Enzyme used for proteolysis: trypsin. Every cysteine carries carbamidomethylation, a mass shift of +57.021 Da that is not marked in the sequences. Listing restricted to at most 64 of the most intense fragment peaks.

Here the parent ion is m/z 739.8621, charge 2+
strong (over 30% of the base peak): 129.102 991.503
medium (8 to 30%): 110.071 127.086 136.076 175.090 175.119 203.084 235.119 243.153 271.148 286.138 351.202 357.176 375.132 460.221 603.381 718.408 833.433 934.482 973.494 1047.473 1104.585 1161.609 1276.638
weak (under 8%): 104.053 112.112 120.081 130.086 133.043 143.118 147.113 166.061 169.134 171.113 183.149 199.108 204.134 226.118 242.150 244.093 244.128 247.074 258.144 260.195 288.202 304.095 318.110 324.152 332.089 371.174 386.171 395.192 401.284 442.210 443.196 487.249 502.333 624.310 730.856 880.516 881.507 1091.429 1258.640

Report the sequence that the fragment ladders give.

The precursor m/z of 739.8621 at charge 2+ translates to a neutral mass of 1477.710 Da.

Beginning at water plus a proton (19.018), read the y ions from the C-terminus:
y1 175.119: +156.101 = R
y2 288.202: +113.083 = L/I
y3 401.284: +113.082 = L/I
y4 502.333: +101.049 = T
y5 603.381: +101.048 = T
y6 718.408: +115.027 = D
y7 833.433: +115.025 = D
y8 934.482: +101.049 = T
y9 991.503: +57.021 = G
y10 1104.585: +113.082 = L/I
y11 1161.609: +57.024 = G
y12 1276.638: +115.029 = D
The last y ion falls 202.08 short of MH+, which corresponds to a gap (could be A + M, or D + S, or T + T, in either order)

b ladder, starting at 1.007 for a proton, read from the N-terminus:
b2 203.084: +202.077 = a gap (could be A + M, or D + S, or T + T, in either order)
b3 318.110: +115.026 = D
b4 375.132: +57.022 = G

Result: [gap 202.077]DGLGTDDTTLLR, incomplete where a mass is shown. Read L as L or I.

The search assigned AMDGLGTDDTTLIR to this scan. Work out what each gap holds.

Gap 202.077 -> AM (202.078)
The whole peptide comes to 1477.708 Da, against 1477.710 measured.

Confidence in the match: 0.99
Ion assignments: 175.119 [y_1], 288.202 [y_2], 401.284 [y_3], 502.333 [y_4], 603.381 [y_5], 718.408 [y_6], 833.433 [y_7], 934.482 [y_8], 991.503 [y_9], 1104.585 [y_10], 1161.609 [y_11], 1276.638 [y_12], 203.084 [b_2], 318.110 [b_3], 375.132 [b_4], 973.494 [y_9-H2O], 487.249 [y_9-H2O^2], 175.090 [a_2], 730.856 [precursor-H2O^2], 143.118 [int GL-CO], 171.113 [int GL], 247.074 [int MD], 286.138 [int DGL], 304.095 [int MDG], 104.053 [imm(M)]